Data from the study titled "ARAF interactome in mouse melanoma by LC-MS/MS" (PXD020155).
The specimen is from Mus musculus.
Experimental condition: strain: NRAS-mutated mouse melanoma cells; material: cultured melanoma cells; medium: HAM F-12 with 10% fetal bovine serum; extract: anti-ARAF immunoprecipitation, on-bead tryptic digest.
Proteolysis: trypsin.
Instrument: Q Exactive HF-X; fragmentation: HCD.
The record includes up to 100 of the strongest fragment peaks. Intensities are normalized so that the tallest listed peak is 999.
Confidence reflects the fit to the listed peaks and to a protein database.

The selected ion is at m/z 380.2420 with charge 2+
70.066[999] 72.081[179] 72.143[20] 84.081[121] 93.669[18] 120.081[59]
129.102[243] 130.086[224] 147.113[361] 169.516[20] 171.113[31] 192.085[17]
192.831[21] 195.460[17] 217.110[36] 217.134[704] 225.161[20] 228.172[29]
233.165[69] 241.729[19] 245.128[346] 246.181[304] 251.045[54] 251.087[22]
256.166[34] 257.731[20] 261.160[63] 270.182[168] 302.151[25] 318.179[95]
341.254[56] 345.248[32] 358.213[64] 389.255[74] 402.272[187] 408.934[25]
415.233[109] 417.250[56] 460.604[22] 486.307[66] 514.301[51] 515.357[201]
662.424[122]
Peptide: PFIGVVK
Estimated probability: 99%
Could also be: nothing close
PTMs: none
Calculated monoisotopic mass: 758.4691 Da
Precursor neutral mass: 758.469 Da
Peptide ends: one end was not made by the enzyme
Order not shown by the fragments: none
Fragment assignments: y1 +K = 147.113, y2 +V = 246.181, y3 +V = 345.248, y4 +G = 402.272, y5 +I = 515.357, y6 +F = 662.424, b2 +PF = 245.128, b3 +I = 358.213, b4 +G = 415.233, b5 +V = 514.301, y1-H2O = 129.102, y1-NH3 = 130.086, y2-H2O = 228.172, a2 = 217.134, a5 = 486.307, IG internal = 171.113, FI-CO internal = 233.165, GVV internal = 256.166, FI internal = 261.160, IGV internal = 270.182, FIG internal = 318.179, FIGV internal = 417.250, imm. P = 70.066, imm. V = 72.081, imm. K-NH3 = 84.081, imm. F = 120.081